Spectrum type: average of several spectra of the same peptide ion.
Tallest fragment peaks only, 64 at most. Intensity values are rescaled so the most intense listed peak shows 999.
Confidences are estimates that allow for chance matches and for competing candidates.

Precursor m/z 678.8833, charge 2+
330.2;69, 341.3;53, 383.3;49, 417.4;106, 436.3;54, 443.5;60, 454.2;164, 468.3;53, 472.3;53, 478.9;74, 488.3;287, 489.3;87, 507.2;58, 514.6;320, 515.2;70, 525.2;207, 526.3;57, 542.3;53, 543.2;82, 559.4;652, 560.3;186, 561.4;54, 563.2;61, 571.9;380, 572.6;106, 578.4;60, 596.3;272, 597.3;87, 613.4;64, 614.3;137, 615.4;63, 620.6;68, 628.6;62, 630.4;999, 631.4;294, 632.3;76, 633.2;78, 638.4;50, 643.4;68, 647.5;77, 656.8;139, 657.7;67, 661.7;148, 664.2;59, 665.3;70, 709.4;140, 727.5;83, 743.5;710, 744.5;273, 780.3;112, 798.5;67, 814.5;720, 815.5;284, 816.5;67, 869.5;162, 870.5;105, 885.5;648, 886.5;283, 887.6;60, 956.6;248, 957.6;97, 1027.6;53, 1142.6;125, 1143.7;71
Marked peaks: 417.4 y(3) +NKR; 488.3 y(4) +A; 559.4 y(5) +A; 630.4 y(6) +A; 743.5 y(7) +L; 814.5 y(8) +A; 885.5 y(9) +A; 956.6 y(10) +A; 478.9 y(10)++; 1027.6 y(11) +A; 514.6 y(11)++; 1142.6 y(12) +D; 571.9 y(12)++; 330.2 b(3) +TLD; 472.3 b(5) +AA; 543.2 b(6) +A; 614.3 b(7) +A; 727.5 b(8) +L; 798.5 b(9) +A; 869.5 b(10) +A; 542.3 y(5)-NH3; 613.4 y(6)-NH3; 383.3 b(4)-H2O; 454.2 b(5)-H2O; 525.2 b(6)-H2O; 596.3 b(7)-H2O; 709.4 b(8)-H2O; 489.3 y(4) 13C; 560.3 y(5) 13C; 597.3 b(7)-H2O 13C; 615.4 b(7) 13C; 631.4 y(6) 13C; 744.5 y(7) 13C; 815.5 y(8) 13C; 870.5 b(10) 13C; 886.5 y(9) 13C; 957.6 y(10) 13C; 1143.7 y(12) 13C
What it could be: {"TLDAAAALAAANKR": "almost certain, 99%"}
Mods: none
Elemental formula: C57H101N19O19
Theoretical neutral mass: 1355.7521 Da
Protein match: Glycine--tRNA ligase beta subunit (glyS, P00961)
Protein's organism: Escherichia coli
Order not fixed by the main ion series: T1-L2, N12-R14

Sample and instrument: Sample source (organism): Escherichia coli. Peptide fragmentation: CID. Fragment masses are of low resolution, good to about 0.5 m/z.